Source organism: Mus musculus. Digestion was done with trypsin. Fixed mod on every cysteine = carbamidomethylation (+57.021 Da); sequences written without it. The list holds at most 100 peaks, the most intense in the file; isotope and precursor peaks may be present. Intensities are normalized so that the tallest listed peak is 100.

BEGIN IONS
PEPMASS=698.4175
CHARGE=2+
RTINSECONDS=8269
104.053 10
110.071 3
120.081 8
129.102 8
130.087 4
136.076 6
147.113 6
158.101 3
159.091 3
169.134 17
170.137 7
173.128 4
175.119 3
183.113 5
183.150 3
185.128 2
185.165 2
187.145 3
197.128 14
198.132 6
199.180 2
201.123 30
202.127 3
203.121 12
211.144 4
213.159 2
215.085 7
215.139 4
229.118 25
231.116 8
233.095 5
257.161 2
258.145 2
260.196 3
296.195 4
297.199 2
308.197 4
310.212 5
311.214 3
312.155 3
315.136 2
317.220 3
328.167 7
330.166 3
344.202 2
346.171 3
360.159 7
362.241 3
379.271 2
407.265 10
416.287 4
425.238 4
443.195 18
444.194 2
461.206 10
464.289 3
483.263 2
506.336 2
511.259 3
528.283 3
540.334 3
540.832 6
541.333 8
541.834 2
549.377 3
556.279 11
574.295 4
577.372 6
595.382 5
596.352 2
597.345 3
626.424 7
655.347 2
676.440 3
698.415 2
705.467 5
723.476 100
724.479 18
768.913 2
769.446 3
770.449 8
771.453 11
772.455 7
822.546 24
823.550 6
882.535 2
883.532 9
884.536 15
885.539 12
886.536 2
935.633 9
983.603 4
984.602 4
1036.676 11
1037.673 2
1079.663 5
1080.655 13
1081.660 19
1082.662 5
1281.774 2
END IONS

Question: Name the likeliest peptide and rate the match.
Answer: DLMTLVPPLVGLK [high]

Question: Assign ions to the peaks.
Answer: 723.476 y7, 201.123 a2, 229.118 b2, 822.546 y8, 443.195 b4-H2O, 724.479 y7 isotope, 169.134 internal VP-CO, 197.128 internal VP, 1036.676 y10, 556.279 b5-H2O, 104.053 imm. M, 407.265 internal LVPP, 461.206 b4, 935.633 y9, 129.102 y1-H2O, 626.424 y6, 360.159 b3, 215.085 internal MT-H2O, 577.372 internal PPLVGL, 823.550 y8 isotope, 147.113 y1, 233.095 internal MT, 310.212 internal LVP, 215.139 internal TL, 416.287 y4, 574.295 b5, 308.197 internal PPL, 130.087 y1-NH3, 211.144 internal PL, 317.220 y3, 202.127 a2 isotope, 362.241 y7++, 464.289 internal PPLVG, 260.196 y2, 183.150 internal PL-CO, 187.145 internal TL-CO, 444.194 b4-H2O isotope, 1037.673 y10 isotope, 185.165 internal LV-CO, 213.159 internal LV, 698.415 precursor++, 655.347 b6-H2O

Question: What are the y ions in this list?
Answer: y1, y2, y3, y4, y6, y7, y8, y9 and y10.

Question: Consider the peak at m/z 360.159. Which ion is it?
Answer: The annotation at m/z 360.159 is b3, which stands for the first 3 residues (DLM), charge 1+.